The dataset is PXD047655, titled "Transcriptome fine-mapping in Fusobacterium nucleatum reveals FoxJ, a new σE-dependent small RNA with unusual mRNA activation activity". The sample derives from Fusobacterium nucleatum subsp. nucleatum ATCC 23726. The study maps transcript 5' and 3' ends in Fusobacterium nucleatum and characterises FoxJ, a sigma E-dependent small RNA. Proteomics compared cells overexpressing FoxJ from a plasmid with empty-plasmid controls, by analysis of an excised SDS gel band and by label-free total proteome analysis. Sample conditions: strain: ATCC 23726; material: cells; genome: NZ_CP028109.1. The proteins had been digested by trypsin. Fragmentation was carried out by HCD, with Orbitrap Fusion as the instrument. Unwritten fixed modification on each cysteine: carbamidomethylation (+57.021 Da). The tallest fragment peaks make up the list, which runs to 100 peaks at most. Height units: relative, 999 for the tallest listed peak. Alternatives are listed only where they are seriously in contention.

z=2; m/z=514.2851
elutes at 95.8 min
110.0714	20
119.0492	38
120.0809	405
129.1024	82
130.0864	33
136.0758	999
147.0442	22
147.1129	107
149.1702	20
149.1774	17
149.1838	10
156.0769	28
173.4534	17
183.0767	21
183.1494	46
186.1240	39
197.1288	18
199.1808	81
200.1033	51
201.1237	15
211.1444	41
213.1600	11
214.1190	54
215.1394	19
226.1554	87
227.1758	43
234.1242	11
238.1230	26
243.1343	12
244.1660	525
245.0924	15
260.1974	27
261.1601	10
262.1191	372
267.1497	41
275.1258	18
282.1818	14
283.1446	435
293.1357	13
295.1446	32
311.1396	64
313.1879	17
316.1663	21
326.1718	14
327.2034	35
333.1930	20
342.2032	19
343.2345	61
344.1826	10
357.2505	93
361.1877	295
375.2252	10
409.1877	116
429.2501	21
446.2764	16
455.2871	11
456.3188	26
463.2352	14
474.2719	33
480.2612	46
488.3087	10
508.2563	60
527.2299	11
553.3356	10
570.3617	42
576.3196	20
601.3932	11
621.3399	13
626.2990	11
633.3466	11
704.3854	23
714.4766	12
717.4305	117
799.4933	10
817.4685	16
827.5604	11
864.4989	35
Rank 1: YFFNVLPK (99%)
Molecular formula: C53H74N10O11
Theoretical neutral mass: 1026.5539 Da
Precursor error: +1.7 ppm
Explained intensity: 81%
Backbone bonds with an ion: 7 of 7
Protein match: Pyruvate synthase (nifJ, D5RDA3)
Organism: Fusobacterium nucleatum
Precursor neutral mass: 1026.556 Da
Order not shown by the fragments: none
Fragment matches: immonium Y 136.08, y2 244.17, a2 283.14, immonium F 120.08, int. FN 262.12, int. FNV 361.19, y6 717.43, int. FFN 409.19, y1 147.11, y3 357.25, y2-18 226.16, y1-18 129.10, b2 311.14, int. FFNV 508.26, int. NV 214.12, int. LP-28 183.15, y5 570.36, int. FF-28 267.15, int. LP 211.14, int. NV-28 186.12, int. NVL 327.20, y7 864.50, int. FNVL 474.27, y1-17 130.09, int. FF 295.14, y4 456.32, int. FN-28 234.12, int. VL 213.16, y5-17 553.34